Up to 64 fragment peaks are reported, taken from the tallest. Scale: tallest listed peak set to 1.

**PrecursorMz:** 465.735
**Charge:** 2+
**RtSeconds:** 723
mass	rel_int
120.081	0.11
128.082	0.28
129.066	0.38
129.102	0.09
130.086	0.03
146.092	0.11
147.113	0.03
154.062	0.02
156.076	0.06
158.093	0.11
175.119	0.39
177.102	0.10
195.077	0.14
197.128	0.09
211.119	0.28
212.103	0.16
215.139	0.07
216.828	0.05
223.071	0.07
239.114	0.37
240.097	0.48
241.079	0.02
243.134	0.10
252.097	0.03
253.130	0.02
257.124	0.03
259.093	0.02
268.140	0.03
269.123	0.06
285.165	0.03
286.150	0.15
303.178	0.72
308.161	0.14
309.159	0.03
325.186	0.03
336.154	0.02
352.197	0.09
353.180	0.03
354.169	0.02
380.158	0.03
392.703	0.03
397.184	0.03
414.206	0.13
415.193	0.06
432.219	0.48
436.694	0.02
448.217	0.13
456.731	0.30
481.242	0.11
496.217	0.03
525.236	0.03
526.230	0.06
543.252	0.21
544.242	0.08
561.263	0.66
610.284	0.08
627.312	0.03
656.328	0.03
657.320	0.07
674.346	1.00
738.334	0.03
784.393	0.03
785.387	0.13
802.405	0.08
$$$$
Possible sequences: {"QQLEEQR": "leaning, 65%", "QQIEEQR": "doubtful, 30%"}
Precursor neutral mass: 929.455 Da
What each peak is (top candidate): y5+ (674.346), y2+ (303.178), y4+ (561.263), b2-NH3+ (240.097), y3+ (432.219), y1+ (175.119), b2-H2O+ (239.114), parent-H2O++ (456.731), y4-H2O+ (543.252), y2-NH3+ (286.150), y3-H2O+ (414.206), y1-NH3+ (158.093), b4-H2O+ (481.242), internal LE (243.134), b3-H2O+ (352.197), b5-H2O+ (610.284), y4-NH3+ (544.242), y6+ (802.405), internal LE-CO (215.139), y5-NH3+ (657.320), y3-NH3+ (415.193), y6-H2O+ (784.393), y2-H2O+ (285.165), b3-NH3+ (353.180), b2+ (257.124), y6-H2O++ (392.703), internal EE (259.093)

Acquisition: The biological source of the sample is Mus musculus. Conditions of this sample: material: prostate; treatment: untreated; time: 8 weeks. The enzyme used for digestion was trypsin. MS/MS on Q Exactive, fragmentation by HCD.